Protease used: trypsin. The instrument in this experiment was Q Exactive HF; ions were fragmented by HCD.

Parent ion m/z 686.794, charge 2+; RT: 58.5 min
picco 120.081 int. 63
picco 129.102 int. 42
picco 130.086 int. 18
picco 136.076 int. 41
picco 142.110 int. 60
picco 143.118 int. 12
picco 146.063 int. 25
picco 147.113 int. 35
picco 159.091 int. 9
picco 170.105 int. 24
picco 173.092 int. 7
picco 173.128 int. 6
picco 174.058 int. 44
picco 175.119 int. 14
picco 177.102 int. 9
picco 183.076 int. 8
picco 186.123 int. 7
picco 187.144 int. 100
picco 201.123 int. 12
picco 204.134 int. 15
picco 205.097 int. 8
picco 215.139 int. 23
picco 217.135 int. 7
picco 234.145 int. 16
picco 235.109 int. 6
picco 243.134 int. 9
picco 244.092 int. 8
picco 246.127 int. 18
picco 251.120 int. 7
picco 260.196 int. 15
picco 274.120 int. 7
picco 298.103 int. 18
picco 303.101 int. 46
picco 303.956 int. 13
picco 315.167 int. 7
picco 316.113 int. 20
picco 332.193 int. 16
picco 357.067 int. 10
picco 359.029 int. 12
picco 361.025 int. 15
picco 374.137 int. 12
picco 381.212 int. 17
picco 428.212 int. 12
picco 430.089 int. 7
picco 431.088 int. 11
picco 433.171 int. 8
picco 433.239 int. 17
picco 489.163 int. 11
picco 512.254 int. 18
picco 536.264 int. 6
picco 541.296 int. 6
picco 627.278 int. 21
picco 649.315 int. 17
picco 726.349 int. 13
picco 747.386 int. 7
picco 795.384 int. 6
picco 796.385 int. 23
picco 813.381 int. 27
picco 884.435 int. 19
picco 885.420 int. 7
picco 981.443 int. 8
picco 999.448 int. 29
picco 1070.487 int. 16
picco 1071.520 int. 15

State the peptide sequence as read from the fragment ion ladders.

The precursor at m/z 686.794 with charge 2+ has a neutral mass of 1371.573 Da.

With water plus a proton (19.018) as the starting point, the y ladder from the C-terminus reads:
y1 147.113: +128.095 = K
y2 234.145: +87.032 = S
y3 381.212: +147.067 = F
y4 512.254: +131.042 = M
y5 627.278: +115.024 = D
y6 726.349: +99.071 = V
y7 813.381: +87.032 = S
y? 999.448: +186.067 = a gap (could be W, or A + D, or E + G, in either order)
y? 1070.487: +71.039 = A
Intact peptide (MH+) less the final y ion: 302.09 = a gap (residues unknown)

b series read N-terminus first; origin at a proton (1.007):
b1 174.058: +173.051 = M with the terminal +42.01
b2 303.101: +129.043 = E
b3 374.137: +71.036 = A
b4 489.163: +115.026 = D

From b 489.163, y 813.381 and the neutral mass: 71.04 = A

It matches [Acetyl]-MEADASVDMFSK, which is 1371.569 Da by calculation.

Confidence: secure, 99%
Labelled peaks: 120.08 immonium F, 303.10 b2, 174.06 b1, 129.10 y1-H2O, 147.11 y1, 999.45 y9, 813.38 y7, 146.06 a1, 627.28 y5, 316.11 EAD internal, 512.25 y4, 130.09 y1-NH3, 298.10 EAD-H2O internal, 381.21 y3, 1070.49 y10, 234.15 y2, 726.35 y6, 374.14 b3, 489.16 b4, 981.44 y9-H2O